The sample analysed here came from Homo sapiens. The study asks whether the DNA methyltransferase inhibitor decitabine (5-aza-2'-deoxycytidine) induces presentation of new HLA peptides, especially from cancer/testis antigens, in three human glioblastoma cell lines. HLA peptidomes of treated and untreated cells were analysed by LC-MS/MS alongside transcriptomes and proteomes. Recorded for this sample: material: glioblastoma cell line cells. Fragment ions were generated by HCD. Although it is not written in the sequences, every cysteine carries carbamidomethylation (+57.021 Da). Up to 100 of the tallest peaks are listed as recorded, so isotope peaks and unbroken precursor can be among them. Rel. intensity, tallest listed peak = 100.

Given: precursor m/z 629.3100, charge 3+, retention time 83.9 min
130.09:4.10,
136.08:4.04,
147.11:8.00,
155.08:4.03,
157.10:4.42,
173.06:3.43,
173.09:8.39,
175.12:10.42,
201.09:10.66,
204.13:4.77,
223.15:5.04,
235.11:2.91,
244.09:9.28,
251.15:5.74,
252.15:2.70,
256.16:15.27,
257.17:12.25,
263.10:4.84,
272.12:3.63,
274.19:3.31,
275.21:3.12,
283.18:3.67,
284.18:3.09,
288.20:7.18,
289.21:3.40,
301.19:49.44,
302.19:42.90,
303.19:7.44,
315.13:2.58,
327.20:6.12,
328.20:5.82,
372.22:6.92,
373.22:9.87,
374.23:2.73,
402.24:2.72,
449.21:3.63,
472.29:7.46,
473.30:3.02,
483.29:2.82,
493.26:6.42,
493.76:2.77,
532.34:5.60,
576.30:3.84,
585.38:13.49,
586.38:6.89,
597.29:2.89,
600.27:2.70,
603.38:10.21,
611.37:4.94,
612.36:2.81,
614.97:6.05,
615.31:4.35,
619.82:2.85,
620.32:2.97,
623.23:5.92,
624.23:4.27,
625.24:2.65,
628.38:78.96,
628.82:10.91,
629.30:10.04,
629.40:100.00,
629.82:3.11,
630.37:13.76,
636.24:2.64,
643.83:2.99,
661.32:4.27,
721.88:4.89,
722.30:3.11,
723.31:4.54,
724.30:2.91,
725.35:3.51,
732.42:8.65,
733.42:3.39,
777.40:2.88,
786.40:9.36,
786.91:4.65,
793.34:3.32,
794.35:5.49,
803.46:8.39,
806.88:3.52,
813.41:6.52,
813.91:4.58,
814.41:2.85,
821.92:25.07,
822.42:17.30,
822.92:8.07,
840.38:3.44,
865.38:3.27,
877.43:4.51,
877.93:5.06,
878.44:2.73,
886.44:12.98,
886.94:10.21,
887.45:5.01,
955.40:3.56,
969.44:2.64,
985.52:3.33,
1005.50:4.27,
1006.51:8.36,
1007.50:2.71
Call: (+43.01)-AEAERPEEQAEASGLKK
Assignment confidence: firm
Other contenders: none found
Mods: carbamylation on the N-terminus
Calculated monoisotopic mass: 1884.9177 Da
Mass error: -5.1 ppm
Share of listed intensity explained: 25%
Bond coverage: 12 of 16
From protein: A-kinase anchor protein 12 (AKAP12, Q02952)
Residues: 1072-1088
Organism: Homo sapiens
Neutral mass: 1884.908 Da
Order not shown by the fragments: P6-E8, S13-L15
Peak labels: y1 = 147.11, y2 = 275.21, y5 = 532.34, y6 = 603.38, y7 = 732.42, y8 = 803.46, y8++ = 402.24, y12++ = 643.83, y13++ = 721.88, y14++ = 786.40, y15++ = 821.92, y16++ = 886.44, b2 = 244.09, b3 = 315.13, b5 = 600.27, b8 = 955.40, y1-NH3 = 130.09, y14-H2O++ = 777.40, y15-NH3++ = 813.41, y16-H2O++ = 877.43, int(AEA) = 272.12, y7 isotope = 733.42, y14++ isotope = 786.91, y15-NH3++ isotope = 813.91, y15++ isotope = 822.42, y15++ 2nd isotope = 822.92, y16-H2O++ isotope = 877.93, y16-H2O++ 2nd isotope = 878.44, y16++ isotope = 886.94, y16++ 2nd isotope = 887.45